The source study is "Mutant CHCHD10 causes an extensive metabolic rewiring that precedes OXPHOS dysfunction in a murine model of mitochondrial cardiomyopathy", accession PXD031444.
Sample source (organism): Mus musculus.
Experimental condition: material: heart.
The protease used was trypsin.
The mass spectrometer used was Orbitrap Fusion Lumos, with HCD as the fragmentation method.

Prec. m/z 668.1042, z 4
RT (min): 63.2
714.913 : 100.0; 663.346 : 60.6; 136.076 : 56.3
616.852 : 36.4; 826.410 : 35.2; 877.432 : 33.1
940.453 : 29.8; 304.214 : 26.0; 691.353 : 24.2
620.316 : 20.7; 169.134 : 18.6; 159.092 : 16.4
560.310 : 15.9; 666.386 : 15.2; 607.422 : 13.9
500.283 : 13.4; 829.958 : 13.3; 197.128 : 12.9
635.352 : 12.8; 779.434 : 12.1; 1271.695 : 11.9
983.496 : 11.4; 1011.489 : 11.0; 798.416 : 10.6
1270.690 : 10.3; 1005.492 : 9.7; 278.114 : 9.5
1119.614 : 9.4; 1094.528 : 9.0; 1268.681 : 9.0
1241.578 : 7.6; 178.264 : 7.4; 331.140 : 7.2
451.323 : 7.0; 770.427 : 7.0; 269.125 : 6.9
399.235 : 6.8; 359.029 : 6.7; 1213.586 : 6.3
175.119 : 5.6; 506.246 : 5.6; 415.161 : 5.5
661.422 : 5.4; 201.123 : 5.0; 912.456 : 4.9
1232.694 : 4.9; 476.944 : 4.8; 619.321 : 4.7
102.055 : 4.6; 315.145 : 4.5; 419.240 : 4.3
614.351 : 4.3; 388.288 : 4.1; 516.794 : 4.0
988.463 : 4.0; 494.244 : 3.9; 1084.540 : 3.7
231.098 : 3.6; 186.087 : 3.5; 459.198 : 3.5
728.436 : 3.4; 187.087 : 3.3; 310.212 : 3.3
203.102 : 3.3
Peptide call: RLETYYNATEPVISFYDK(tmtpro)R
Reliability: firm
Also possible: none in contention
Elemental formula: C116[13C]7H186N28[15N]2O36 | Calculated monoisotopic mass: 2668.3822 Da | Matched intensity: 73% | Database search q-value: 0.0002 | Organism: Mus musculus | Order not fixed by the main ion series: R1-E3, F15-D17
Annotation:
714.913 : 100.0 y9^2; 663.346 : 60.6 b5; 136.076 : 56.3 Imm-Y
616.852 : 36.4 y7^2; 826.410 : 35.2 b6; 877.432 : 33.1 none
940.453 : 29.8 b7; 304.214 : 26.0 y2^2; 691.353 : 24.2 none
620.316 : 20.7 none; 169.134 : 18.6 internal PV-CO; 159.092 : 16.4 none
560.310 : 15.9 y6^2; 666.386 : 15.2 y8^2; 607.422 : 13.9 y2
500.283 : 13.4 b4; 829.958 : 13.3 y11^2; 197.128 : 12.9 internal PV
635.352 : 12.8 a5; 779.434 : 12.1 y10^2; 1271.695 : 11.9 none
983.496 : 11.4 a8; 1011.489 : 11.0 b8; 798.416 : 10.6 a6
1270.690 : 10.3 none; 1005.492 : 9.7 none; 278.114 : 9.5 internal YN
1119.614 : 9.4 y6; 1094.528 : 9.0 b9-H2O; 1268.681 : 9.0 none
1241.578 : 7.6 b10; 178.264 : 7.4 none; 331.140 : 7.2 none
451.323 : 7.0 none; 770.427 : 7.0 y10-H2O^2; 269.125 : 6.9 none
399.235 : 6.8 b3; 359.029 : 6.7 none; 1213.586 : 6.3 a10
175.119 : 5.6 y1; 506.246 : 5.6 b8^2; 415.161 : 5.5 none
661.422 : 5.4 none; 201.123 : 5.0 internal IS; 912.456 : 4.9 a7
1232.694 : 4.9 y7; 476.944 : 4.8 y9^3; 619.321 : 4.7 none
102.055 : 4.6 Imm-E; 315.145 : 4.5 none; 419.240 : 4.3 none
614.351 : 4.3 none; 388.288 : 4.1 none; 516.794 : 4.0 y5^2
988.463 : 4.0 none; 494.244 : 3.9 none; 1084.540 : 3.7 none
231.098 : 3.6 internal ET; 186.087 : 3.5 internal NA; 459.198 : 3.5 none
728.436 : 3.4 none; 187.087 : 3.3 none; 310.212 : 3.3 internal PVI
203.102 : 3.3 internal ET-CO